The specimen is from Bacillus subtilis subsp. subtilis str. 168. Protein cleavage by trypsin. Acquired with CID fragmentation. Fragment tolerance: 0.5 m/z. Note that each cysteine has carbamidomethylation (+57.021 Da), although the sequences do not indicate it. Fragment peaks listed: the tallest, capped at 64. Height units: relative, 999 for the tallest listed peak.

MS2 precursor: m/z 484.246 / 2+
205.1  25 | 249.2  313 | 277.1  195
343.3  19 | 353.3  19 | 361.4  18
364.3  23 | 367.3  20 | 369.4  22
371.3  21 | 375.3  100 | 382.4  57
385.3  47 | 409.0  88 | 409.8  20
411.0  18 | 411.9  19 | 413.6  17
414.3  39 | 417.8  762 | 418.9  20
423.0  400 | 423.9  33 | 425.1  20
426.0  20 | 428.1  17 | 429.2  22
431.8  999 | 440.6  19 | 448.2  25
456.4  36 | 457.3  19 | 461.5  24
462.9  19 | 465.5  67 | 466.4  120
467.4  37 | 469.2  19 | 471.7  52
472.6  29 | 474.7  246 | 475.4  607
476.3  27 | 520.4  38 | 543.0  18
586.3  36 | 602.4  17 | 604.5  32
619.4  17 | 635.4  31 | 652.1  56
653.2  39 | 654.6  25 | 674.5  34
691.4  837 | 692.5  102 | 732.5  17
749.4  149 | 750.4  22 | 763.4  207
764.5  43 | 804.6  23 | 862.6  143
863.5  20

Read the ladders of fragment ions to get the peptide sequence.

A neutral mass of 966.477 Da follows from the precursor at m/z 484.246 with charge 2+.

The y-ion series, read from the C-terminus, with a start of 19.018 (water plus a proton):
y? 205.1: +186.1 = a gap that fits W, or A + D, or E + G, or S + V (order open)
y? 448.2: +243.1 = a gap that fits D + K/Q, or E + N, or G + W, or R + S (order open)
y? 604.5: +156.3 = R
y? 691.4: +86.9 = S
y? 804.6: +113.2 = L/I
Interval from the last y ion to the full peptide (MH+): 162.9 = Y

b ions read from the N-terminal end; the starting point is a proton (1.007):
b2 277.1: +276.1 = a gap that fits E + F, or E + M(+15.99), or L/I + Y (order open)
b3 364.3: +87.2 = S
b4 520.4: +156.1 = R
b5 635.4: +115.0 = D
b6 763.4: +128.0 = K/Q
b7 862.6: +99.2 = V
What remains between the final b ion and the whole peptide (MH+, less water)? 86.9 = S

We match the spectrum to YISRDQVS, calculated mass 966.477 Da. Note that the steps do not separate L from I or K from Q.

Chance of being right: 99%
Peak labels: 205.1 (y2) | 249.2 (a2) | 277.1 (b2) | 364.3 (b3) | 431.8 (b7 2+) | 448.2 (y4) | 475.4 (prec-H2O 2+) | 520.4 (b4) | 604.5 (y5) | 635.4 (b5) | 674.5 (y6-NH3) | 691.4 (y6) | 692.5 (y6 iso1) | 763.4 (b6) | 764.5 (b6 iso1) | 804.6 (y7) | 862.6 (b7) | 863.5 (b7 iso1)